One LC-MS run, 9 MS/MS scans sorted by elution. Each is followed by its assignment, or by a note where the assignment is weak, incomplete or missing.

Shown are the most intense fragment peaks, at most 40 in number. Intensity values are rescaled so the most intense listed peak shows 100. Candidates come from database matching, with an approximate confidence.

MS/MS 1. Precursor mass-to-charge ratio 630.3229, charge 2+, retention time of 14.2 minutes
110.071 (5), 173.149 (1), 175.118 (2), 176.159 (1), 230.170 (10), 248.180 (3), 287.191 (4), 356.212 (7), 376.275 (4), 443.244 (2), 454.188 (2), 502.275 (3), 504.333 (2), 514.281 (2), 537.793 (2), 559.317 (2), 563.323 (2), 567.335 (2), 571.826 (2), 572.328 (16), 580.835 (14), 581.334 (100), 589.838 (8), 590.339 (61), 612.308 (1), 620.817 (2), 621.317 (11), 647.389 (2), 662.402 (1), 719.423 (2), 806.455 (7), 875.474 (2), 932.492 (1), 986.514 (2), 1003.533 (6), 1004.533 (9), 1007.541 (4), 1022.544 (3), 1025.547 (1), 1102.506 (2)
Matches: {"[TMT6plex]-GS[Phospho]SGGTGAK[TMT6plex]": "99%"}
Modifications: a TMT 6/10/11-plex tag on the N-terminus, phosphorylation on S2 and a TMT 6/10/11-plex tag on K9 | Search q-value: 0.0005 | Protein: Eukaryotic translation initiation factor 4 gamma 1a isoform X1 (eif4g1a, A0A8M3B020) | Location: 1123-1131
Peak annotations:
intact tag 230.170
b1 287.191
b2-H3PO4 356.212
y1 376.275
b3-H3PO4 443.244
b2 454.188
y3 504.333
prec-H3PO4 2+ 581.334
prec-H2O 2+ 621.317
y5 662.402
y6 719.423
y7 806.455
y8-H3PO4 875.474

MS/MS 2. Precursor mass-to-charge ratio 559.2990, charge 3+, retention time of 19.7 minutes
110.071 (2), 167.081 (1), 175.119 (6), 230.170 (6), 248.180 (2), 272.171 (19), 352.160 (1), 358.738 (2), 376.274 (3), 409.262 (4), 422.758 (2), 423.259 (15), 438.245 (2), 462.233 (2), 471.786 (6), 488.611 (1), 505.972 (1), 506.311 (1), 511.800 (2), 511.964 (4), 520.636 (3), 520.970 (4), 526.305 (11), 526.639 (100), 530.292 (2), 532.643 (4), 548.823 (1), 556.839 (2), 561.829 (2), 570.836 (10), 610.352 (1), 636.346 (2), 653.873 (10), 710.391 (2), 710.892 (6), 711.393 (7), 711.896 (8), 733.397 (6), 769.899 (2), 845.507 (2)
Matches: {"[TMT6plex]-EK[TMT6plex]EPPTPS[Phospho]PR": "90%", "[TMT6plex]-EK[TMT6plex]EPPT[Phospho]PSPR": "10%"}
Positional isomers that this scan does not fully resolve.
Modifications: a TMT 6/10/11-plex tag on the N-terminus, a TMT 6/10/11-plex tag on K2 and phosphorylation on S8 | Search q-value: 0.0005 | Protein: Capping protein, Arp2/3 and myosin-I linker protein 2 isoform X1 (carmil2, A0AC58HU45) | Location: 1498-1507
Peak annotations under the best match:
y1 175.119
intact tag 230.170
y2 272.171
b2 2+ 358.738
b3 2+ 423.259
y4-H3PO4 438.245
b4 2+ 471.786
b5-NH3 2+ 511.800
prec-H3PO4 3+ 526.639
b6-H2O 2+ 561.829
b6 2+ 570.836
b7-H2O 2+ 610.352
y6-H3PO4 636.346
b8-H3PO4 2+ 653.873
y7-H3PO4 733.397
b3 845.507

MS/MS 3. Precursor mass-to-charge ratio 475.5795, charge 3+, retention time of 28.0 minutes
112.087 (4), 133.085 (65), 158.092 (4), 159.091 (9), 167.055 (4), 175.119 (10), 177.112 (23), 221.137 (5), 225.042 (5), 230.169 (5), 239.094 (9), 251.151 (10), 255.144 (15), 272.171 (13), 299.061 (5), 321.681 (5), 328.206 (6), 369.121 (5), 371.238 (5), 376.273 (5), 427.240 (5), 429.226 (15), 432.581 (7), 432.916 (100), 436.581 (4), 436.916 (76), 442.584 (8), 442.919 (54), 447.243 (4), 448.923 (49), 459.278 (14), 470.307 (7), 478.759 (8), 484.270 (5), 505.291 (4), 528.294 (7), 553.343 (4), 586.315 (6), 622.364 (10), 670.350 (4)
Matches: {"[TMT6plex]-DRWST[Phospho]VVPR": "80%", "[TMT6plex]-DRWS[Phospho]TVVPR": "15%"}
Positional isomers that this scan does not fully resolve.
Protein: Transient receptor potential cation channel subfamily V member 4 isoform X1 (trpv4, A0A8M2BCH8) | Location: 823-831
Peak annotations under the best match:
imm(R-NH3) 112.087
y1-NH3 158.092
imm(W) 159.091
y1 175.119
intact tag 230.169
b2 2+ 251.151
y2-NH3 255.144
y2 272.171
y3 371.238
b5-H3PO4 2+ 429.226
prec-H3PO4 3+ 442.919
y4 470.307
b6-H3PO4 2+ 478.759
b2-NH3 484.270
b7-H3PO4 2+ 528.294
y5-H3PO4 553.343
b3-NH3 670.350

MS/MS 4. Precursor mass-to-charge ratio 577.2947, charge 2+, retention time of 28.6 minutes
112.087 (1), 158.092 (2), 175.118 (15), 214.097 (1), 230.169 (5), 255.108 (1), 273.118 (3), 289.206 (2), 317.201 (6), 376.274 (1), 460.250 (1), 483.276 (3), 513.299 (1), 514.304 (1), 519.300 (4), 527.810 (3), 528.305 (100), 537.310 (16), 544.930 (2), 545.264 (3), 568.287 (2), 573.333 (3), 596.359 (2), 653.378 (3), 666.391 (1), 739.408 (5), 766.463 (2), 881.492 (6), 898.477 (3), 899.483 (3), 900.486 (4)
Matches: {"[TMT6plex]-SPS[Phospho]LGLDR": "95%"}
Modifications: a TMT 6/10/11-plex tag on the N-terminus and phosphorylation on S3 | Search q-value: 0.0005 | Protein: Testis-expressed protein 2 isoform X1 (tex2, A0AC58IZU5) | Location: 361-368
Peak annotations:
imm(R-NH3) 112.087
y1-NH3 158.092
y1 175.118
intact tag 230.169
y2-NH3 273.118
a1 289.206
b1 317.201
y4 460.250
b3-H3PO4 483.276
prec-H3PO4 2+ 528.305
prec-H2O 2+ 568.287
y5 573.333
b4-H3PO4 596.359
b5-H3PO4 653.378
y7-H3PO4 739.408
b6-H3PO4 766.463
b7-H3PO4 881.492

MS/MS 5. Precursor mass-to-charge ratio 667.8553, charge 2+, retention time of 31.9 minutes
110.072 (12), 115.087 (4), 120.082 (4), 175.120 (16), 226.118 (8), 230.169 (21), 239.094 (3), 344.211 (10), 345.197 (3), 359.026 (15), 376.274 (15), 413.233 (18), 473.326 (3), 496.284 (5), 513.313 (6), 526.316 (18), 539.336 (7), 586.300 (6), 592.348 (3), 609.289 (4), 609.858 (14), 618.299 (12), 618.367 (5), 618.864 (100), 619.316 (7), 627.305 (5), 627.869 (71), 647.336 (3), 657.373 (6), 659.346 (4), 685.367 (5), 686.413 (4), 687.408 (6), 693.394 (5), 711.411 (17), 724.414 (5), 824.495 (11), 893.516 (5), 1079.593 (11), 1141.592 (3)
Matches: {"[TMT6plex]-NS[Phospho]LPTPQLR": "99%"}
Modifications: a TMT 6/10/11-plex tag on the N-terminus and phosphorylation on S2 | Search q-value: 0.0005 | Protein: cGMP-inhibited 3',5'-cyclic phosphodiesterase 3B isoform X1 (pde3b, A0AA70QNB0) | Location: 406-414
Peak annotations:
y1 175.120
internal PQ 226.118
intact tag 230.169
b1 344.211
b2-H3PO4 413.233
y4-NH3 496.284
y4 513.313
b3-H3PO4 526.316
prec-H3PO4 2+ 618.864
y6 711.411
b5-H3PO4 724.414
y7 824.495
y8-H3PO4 893.516

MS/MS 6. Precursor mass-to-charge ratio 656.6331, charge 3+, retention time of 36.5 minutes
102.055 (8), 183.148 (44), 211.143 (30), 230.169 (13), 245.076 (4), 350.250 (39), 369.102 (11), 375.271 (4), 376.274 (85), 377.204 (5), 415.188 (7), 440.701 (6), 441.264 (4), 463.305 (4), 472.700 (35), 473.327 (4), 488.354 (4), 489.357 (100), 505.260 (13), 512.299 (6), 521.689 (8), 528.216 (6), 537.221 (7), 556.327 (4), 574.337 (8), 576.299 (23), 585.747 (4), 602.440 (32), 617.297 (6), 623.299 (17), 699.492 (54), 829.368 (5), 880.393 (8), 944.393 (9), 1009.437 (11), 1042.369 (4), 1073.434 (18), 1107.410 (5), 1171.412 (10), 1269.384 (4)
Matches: {"[TMT6plex]-M[Oxidation]QAS[Phospho]S[Phospho]DDEPLIK[TMT6plex]": "99%"}
Modifications: a TMT 6/10/11-plex tag on the N-terminus, oxidation on M1, phosphorylation on S4, phosphorylation on S5 and a TMT 6/10/11-plex tag on K12 | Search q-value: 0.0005 | Protein: HIRA-interacting protein 3 (hirip3, Q7SXB4) | Location: 62-73
Peak annotations:
imm(E) 102.055
internal PL-CO 183.148
internal PL 211.143
intact tag 230.169
internal DE 245.076
y4 2+ 350.250
y1 376.274
b1 377.204
b2-CH4SO 441.264
y2 489.357
b2 505.260
b3-CH4SO 512.299
b3 576.299
y3 602.440
y4 699.492
b7-H3PO4 1042.369
b8-H3PO4 1171.412
b8 1269.384

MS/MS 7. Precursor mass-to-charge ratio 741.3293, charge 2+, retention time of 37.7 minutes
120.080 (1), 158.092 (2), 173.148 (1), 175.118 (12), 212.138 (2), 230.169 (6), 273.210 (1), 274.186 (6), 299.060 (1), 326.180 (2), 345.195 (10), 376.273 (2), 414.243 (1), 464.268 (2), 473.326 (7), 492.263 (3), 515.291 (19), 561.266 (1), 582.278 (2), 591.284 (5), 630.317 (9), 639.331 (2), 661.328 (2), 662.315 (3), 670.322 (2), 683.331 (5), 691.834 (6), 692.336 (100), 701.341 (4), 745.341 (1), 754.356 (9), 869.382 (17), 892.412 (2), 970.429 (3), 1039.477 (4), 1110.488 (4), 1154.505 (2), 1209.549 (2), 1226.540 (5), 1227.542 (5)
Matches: {"[TMT6plex]-DFFDDTAS[Phospho]VR": "99%"}
Modifications: a TMT 6/10/11-plex tag on the N-terminus and phosphorylation on S8 | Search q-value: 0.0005 | Protein: La ribonucleoprotein 1B (larp1b, F1Q931) | Location: 243-252
Peak annotations:
imm(F) 120.080
y1-NH3 158.092
y1 175.118
intact tag 230.169
y2 274.186
b1 345.195
y4-H3PO4 414.243
a2 464.268
b2 492.263
y5-H3PO4 515.291
y6-H3PO4 630.317
b3 639.331
prec-H3PO4 2+ 692.336
y7-H3PO4 745.341
b4 754.356
b5 869.382
y8-H3PO4 892.412
b6 970.429
y9-H3PO4 1039.477
b8-H3PO4 1110.488
b9-H3PO4 1209.549

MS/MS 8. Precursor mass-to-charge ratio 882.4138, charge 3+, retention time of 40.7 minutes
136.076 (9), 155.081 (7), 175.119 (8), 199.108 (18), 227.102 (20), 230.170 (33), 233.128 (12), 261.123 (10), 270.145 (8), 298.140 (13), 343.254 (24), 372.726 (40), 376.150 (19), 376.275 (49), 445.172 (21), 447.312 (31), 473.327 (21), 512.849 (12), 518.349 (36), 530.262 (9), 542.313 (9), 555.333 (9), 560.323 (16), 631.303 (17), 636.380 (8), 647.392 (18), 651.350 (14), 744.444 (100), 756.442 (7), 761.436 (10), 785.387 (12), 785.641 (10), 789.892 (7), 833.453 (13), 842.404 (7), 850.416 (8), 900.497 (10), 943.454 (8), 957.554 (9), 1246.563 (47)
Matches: {"[TMT6plex]-IPDDDGTSTDPYDS[Phospho]LPEAAK[TMT6plex]": "95%"}
Modifications: a TMT 6/10/11-plex tag on the N-terminus, phosphorylation on S14 and a TMT 6/10/11-plex tag on K20 | Protein: Phosphatidylserine synthase (ptdss1b, A0A8N7T7D0) | Location: 416-435
Peak annotations:
imm(Y) 136.076
internal PE-CO 199.108
internal PE 227.102
intact tag 230.170
internal PY-CO 233.128
internal PY 261.123
internal PEA 298.140
b1 343.254
y5 2+ 372.726
internal DPY 376.150
y1 376.275
y2 447.312
y3 518.349
b3 555.333
y4 647.392
y10-H3PO4 2+ 651.350
y5 744.444
b5 785.387
b6 842.404
b7 943.454
b10 1246.563

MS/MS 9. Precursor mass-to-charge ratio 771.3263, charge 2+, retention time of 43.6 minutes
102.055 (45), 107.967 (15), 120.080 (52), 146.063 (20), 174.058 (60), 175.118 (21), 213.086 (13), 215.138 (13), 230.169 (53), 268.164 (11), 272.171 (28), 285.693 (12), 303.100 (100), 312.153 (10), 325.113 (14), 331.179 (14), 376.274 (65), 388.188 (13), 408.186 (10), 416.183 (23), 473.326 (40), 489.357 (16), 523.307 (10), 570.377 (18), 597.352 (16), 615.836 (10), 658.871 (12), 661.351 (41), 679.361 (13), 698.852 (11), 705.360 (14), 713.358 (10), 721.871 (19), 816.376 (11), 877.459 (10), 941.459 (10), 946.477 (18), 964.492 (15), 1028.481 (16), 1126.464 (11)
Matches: {"[Acetyl]-MEISDFSS[Phospho]M[Oxidation]K[TMT6plex]": "50%", "[Acetyl]-MEISDFS[Phospho]SM[Oxidation]K[TMT6plex]": "45%"}
Positional isomers that this scan does not fully resolve.
Protein: Cytosolic sulfotransferase 3 (sult1st3, Q7T2V2) | Location: 1-10
Peak annotations under the best match:
imm(E) 102.055
imm(F) 120.080
a1 146.063
b1 174.058
intact tag 230.169
b2 303.100
y1 376.274
a3 388.188
b3 416.183
y2 523.307
y4-H3PO4 679.361
y6-H3PO4 941.459
y7-H3PO4 1028.481
y7 1126.464

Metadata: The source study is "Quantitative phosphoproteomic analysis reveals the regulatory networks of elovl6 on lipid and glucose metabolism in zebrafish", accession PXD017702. Organism(s): Danio rerio. The study asks how loss of the fatty acid elongase elovl6 rewires lipid and glucose metabolism in zebrafish liver. Livers of wild-type and elovl6 knockout fish (three fish pooled per sample, three samples per genotype) were analysed by transcriptomics, TMT proteomics and TMT phosphoproteomics. These runs are high-pH fractions of one TMT-labelled, phosphopeptide-enriched pool holding both genotypes. Sample details: material: liver; extract: IMAC phosphopeptide enrichment; tmt mix: wild type and elovl6 knockout livers. The enzyme used for digestion was trypsin. The peptide ions were fragmented by HCD; the mass spectrometer was Q Exactive Plus.